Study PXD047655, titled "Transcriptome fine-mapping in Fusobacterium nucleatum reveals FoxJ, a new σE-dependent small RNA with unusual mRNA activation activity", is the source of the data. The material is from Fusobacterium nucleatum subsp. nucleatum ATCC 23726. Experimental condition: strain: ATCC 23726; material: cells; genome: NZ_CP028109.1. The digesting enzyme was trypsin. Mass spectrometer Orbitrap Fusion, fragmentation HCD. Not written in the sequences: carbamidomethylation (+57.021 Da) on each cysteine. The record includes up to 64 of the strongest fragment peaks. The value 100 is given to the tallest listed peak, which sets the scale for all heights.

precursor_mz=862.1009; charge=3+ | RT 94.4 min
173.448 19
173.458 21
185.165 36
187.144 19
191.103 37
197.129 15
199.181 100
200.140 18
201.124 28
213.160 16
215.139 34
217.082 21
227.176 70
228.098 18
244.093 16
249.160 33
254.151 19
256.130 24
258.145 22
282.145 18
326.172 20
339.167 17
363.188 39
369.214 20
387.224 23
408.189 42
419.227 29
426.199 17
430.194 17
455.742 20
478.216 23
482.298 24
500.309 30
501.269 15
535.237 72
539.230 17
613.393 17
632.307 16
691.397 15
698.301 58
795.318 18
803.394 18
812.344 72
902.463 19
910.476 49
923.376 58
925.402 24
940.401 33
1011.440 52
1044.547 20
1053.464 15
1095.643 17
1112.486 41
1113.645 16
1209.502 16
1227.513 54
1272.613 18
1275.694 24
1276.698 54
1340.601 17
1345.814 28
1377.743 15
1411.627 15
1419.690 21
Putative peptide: ILTTALKN(+0.98)GISMLDTAQNYGDSEK [45%]
Annotation:
187.144  int. LT-CO
197.129  int. LT-H2O
199.181  a2
201.124  int. IS
215.139  int. LT
217.082  int. DT
227.176  b2
258.145  y2-H2O
363.188  y3
387.224  int. LTTA
478.216  y4
482.298  b5-H2O
500.309  b5
535.237  y5
613.393  b6
698.301  y6
795.318  y7-NH3
812.344  y7
923.376  y8-NH3
940.401  y8
1011.440  y9
1095.643  b11-H2O
1112.486  y10
1113.645  b11
1209.502  y11-H2O
1227.513  y11
1340.601  y12